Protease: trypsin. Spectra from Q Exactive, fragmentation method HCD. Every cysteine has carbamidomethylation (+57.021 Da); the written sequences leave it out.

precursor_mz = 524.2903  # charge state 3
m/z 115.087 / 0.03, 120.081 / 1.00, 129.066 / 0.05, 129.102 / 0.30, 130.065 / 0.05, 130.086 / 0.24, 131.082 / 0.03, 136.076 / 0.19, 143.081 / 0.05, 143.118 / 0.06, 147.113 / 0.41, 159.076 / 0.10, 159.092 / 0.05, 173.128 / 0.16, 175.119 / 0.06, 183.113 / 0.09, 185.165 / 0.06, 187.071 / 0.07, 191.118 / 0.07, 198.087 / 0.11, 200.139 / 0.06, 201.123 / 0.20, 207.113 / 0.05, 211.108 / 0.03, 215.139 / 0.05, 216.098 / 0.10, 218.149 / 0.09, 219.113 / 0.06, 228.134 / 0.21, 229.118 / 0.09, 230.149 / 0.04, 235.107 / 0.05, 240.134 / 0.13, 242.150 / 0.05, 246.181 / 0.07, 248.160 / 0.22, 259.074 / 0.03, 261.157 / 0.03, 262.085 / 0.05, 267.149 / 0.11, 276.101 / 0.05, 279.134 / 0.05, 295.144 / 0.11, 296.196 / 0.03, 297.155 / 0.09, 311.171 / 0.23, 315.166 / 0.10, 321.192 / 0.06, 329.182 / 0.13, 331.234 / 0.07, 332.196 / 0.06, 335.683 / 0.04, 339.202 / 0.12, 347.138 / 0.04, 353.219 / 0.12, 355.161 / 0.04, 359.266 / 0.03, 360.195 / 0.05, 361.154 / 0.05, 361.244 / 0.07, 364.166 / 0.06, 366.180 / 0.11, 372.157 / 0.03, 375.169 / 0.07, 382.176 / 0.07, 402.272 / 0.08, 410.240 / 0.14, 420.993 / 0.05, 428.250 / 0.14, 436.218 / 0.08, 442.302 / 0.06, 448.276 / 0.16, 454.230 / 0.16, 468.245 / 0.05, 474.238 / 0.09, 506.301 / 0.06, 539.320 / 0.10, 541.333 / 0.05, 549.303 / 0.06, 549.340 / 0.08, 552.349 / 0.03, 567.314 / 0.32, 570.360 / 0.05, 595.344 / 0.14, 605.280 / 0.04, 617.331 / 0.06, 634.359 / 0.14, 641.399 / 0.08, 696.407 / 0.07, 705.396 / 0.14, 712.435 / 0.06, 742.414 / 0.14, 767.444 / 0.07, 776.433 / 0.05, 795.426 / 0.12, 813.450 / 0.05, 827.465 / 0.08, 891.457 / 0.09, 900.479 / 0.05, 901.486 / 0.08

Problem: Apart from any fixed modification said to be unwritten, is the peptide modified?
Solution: Yes, record cyclisation to pyroglutamate on the N-terminus and oxidation on M11.

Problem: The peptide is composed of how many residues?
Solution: It contains 14 residues.

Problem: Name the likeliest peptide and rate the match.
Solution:
1. [Gln->pyro-Glu]-QKVDLLDAAQM[Oxidation]LVK, 99%

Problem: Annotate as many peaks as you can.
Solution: 147.11 = y1 | 567.31 = b5 | 129.10 = y1-H2O | 130.09 = y1-NH3 | 454.23 = b4 | 705.40 = y6 | 634.36 = y5 | 240.13 = b2 | 339.20 = b3 | 795.43 = b7 | 539.32 = a5 | 891.46 = y8 | 436.22 = b4-H2O | 641.40 = y6-CH4SO | 827.47 = y8-CH4SO | 246.18 = y2 | 506.30 = y4 | 617.33 = y5-NH3 | 549.30 = b5-H2O | 712.44 = y7-CH4SO | 321.19 = b3-H2O | 442.30 = y4-CH4SO | 570.36 = y5-CH4SO | 776.43 = y7 | 360.20 = internal M[Oxidation]LV | 347.14 = internal AQM[Oxidation] | 359.27 = y3